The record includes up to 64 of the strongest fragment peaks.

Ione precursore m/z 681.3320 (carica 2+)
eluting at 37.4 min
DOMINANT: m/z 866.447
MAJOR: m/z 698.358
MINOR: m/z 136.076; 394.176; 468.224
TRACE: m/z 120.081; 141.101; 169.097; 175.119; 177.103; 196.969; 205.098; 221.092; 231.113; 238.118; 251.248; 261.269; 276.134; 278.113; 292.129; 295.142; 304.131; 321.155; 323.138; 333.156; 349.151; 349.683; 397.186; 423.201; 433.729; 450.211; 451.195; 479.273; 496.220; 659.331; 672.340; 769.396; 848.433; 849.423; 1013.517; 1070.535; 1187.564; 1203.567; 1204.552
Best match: AGYGFPAPGRPNAS - high, 90%
Theoretical neutral mass: 1360.6524 Da
Mass error: -2.2 ppm
Share of listed intensity explained: 77%
Cleavages seen: 5 of 13
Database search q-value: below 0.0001
From protein: Dihydroneopterin aldolase/epimerase domain-containing protein (SMACR_04808, A0A8S8ZRG6)
Organism: Sordaria macrospora
Observed mass: 1360.649 Da
Annotation: 120.08 imm(F); 136.08 imm(Y); 141.10 internal PA-CO; 169.10 internal PA; 177.10 internal GF-CO; 205.10 internal GF; 221.09 internal GY; 278.11 internal GYG; 292.13 b_3; 321.16 a_4; 349.15 b_4; 349.68 y_7^2+; 433.73 y_9^2+; 468.22 a_5; 479.27 internal PAPGR; 496.22 b_5; 698.36 y_7; 769.40 y_8; 848.43 y_9-H2O; 849.42 y_9-NH3; 866.45 y_9; 1013.52 y_10; 1070.54 y_11

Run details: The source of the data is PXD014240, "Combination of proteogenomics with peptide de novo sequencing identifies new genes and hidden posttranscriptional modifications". The sample was taken from Sordaria macrospora. Digestion of the proteins employed trypsin.